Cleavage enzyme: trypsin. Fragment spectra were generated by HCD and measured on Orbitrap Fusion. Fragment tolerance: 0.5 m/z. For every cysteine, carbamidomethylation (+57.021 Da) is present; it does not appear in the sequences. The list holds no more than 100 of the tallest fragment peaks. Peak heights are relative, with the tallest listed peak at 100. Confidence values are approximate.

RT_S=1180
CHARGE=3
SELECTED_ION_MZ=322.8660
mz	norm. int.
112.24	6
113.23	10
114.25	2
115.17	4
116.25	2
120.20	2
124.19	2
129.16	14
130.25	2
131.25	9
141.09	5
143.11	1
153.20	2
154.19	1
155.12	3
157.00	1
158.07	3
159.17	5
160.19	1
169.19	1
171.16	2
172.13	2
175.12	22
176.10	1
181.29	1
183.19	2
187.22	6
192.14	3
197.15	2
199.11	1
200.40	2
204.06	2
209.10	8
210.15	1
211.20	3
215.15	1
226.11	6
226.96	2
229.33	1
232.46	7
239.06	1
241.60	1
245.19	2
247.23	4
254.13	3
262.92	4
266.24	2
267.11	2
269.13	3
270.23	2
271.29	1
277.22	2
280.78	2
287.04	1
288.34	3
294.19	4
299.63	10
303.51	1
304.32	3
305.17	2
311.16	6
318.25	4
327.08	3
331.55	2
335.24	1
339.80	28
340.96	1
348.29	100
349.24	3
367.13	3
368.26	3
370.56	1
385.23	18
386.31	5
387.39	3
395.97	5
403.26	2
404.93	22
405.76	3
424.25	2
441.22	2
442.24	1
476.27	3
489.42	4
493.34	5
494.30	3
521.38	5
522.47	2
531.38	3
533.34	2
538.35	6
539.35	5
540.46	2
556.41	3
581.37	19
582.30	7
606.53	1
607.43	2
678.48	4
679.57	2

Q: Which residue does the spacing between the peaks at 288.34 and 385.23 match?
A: The interval measures 96.89 and matches proline (P), residue mass 97.05.

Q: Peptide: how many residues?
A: 9 residues long.

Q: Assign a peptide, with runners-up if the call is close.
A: GTLPGRPLR
Assignment confidence: 0.99

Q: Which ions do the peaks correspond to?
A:
- 131.25: a(2)
- 159.17: b(2)
- 175.12: y(1)
- 288.34: y(2)
- 299.63: y(5)++
- 348.29: y(6)++
- 385.23: y(3)
- 386.31: y(3) isotope
- 404.93: y(7)++
- 581.37: y(5)-NH3

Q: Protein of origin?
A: Lipoprotein (KEC54_17305, A0A1P8QSJ1), residues 43 to 51.

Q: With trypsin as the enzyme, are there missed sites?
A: No.

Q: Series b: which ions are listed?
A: b2.

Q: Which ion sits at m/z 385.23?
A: The peak at m/z 385.23 belongs to y(3), i.e. the last 3 residues (PLR), charge 1+.